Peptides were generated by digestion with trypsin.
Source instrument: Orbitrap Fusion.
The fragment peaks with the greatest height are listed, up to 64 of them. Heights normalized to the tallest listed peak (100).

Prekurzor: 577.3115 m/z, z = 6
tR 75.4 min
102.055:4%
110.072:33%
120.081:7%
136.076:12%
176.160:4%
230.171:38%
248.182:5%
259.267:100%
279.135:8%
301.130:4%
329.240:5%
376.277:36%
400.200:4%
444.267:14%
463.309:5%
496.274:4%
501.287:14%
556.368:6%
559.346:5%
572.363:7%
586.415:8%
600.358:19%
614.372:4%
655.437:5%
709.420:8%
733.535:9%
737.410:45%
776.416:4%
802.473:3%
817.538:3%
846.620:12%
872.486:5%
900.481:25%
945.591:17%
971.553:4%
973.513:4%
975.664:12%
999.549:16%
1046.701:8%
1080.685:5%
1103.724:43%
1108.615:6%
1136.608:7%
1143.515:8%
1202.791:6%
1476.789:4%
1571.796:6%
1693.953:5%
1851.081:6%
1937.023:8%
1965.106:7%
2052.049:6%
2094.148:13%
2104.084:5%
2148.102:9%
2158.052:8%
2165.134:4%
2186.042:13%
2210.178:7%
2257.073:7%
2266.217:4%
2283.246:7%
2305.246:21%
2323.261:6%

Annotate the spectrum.
737.410	b5
1103.724	y6
230.171	cleaved tag
376.277	y1
110.072	immonium H
900.481	b6
2305.246	y16-H2O
600.358	b4
999.549	b7
501.287	b3
444.267	b2
2186.042	b16
846.620	y3
975.664	y4
136.076	immonium Y
733.535	y2
1046.701	y5
2158.052	a16
709.420	a5
1136.608	b8
572.363	a4
2210.178	y15
2257.073	b17
2323.261	y16
1851.081	y12
1202.791	y7
1108.615	a8
872.486	a6
329.240	b1
971.553	a7
102.055	immonium E
400.200	int VHY
301.130	int HY

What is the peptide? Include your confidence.
[TMT6plex]-VDGVHYVHLDEDRYEEAVGAELK[TMT6plex]K[TMT6plex]
Probability: 90%

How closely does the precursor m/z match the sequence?
m/z calculated: 577.3148. Resulting error: -5.7 ppm.

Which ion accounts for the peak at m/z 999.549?
What appears at m/z 999.549 is b7, namely the first 7 residues (VDGVHYV), charge 1+.

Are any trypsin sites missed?
2; cleavage was missed after R13 and K23.